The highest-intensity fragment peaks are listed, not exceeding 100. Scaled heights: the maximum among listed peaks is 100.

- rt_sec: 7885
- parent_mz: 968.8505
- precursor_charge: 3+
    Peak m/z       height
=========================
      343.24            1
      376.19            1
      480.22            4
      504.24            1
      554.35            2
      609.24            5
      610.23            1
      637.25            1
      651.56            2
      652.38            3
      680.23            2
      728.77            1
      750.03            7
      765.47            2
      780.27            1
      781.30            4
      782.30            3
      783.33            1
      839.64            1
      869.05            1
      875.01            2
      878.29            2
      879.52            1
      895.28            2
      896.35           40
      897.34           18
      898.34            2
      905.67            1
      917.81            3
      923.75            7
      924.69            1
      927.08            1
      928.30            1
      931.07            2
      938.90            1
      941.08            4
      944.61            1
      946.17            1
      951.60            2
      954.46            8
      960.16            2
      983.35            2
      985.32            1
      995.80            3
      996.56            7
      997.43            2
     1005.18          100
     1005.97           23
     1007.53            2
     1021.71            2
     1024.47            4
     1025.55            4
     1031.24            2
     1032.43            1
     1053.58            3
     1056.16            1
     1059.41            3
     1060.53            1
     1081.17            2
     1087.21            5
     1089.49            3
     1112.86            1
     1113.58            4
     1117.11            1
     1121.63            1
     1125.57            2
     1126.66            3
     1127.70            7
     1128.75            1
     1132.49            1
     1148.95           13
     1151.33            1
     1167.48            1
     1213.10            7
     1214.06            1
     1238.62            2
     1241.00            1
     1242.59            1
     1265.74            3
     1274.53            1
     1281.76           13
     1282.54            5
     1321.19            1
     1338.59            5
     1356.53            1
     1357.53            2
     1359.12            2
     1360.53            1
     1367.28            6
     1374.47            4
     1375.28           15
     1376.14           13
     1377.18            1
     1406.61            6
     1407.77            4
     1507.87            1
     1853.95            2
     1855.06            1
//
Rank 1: [TMT6plex]-LHEATDYPWRPALTPFEFQK[TMT6plex]
Certainty: 0.99
Modified residues: a TMT 6/10/11-plex tag on the N-terminus and a TMT 6/10/11-plex tag on K20 | Chemical formula: C132[13C]8H204N30[15N]2O35 | Backbone bonds with an ion: 10 of 19 | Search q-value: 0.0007 | From protein: Laminin subunit gamma-1 (LAMC1, P11047) | Protein positions: 627-646 | Species: Homo sapiens | Observed mass: 2903.530 Da | Residues whose order the peaks leave open: A4-T5, W9-R10, P11-T14, P15-E17, F18-K20
What each peak is:
m/z 480.22: b(2)
m/z 609.24: b(3)
m/z 610.23: b(3) M+1
m/z 652.38: a(4)
m/z 750.03: b(10)++
m/z 781.30: b(5)
m/z 875.01: y(12)++
m/z 896.35: b(6)
m/z 897.34: b(6) M+1
m/z 941.08: b(14)++
m/z 1005.18: y(14)++
m/z 1024.47: y(6)
m/z 1053.58: y(15)-H2O++
m/z 1059.41: b(7)
m/z 1060.53: b(7) M+1
m/z 1127.70: b(17)++
m/z 1148.95: y(17)++
m/z 1213.10: y(18)++
m/z 1281.76: y(19)++
m/z 1406.61: y(10)
m/z 1407.77: y(10) M+1

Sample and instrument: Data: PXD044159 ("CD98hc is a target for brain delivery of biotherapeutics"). The biological material was derived from Homo sapiens. The sample was digested using trypsin. Note that the data were acquired on Orbitrap Fusion with CID fragmentation. Fragments were measured at unit resolution, so match them within 0.5 m/z.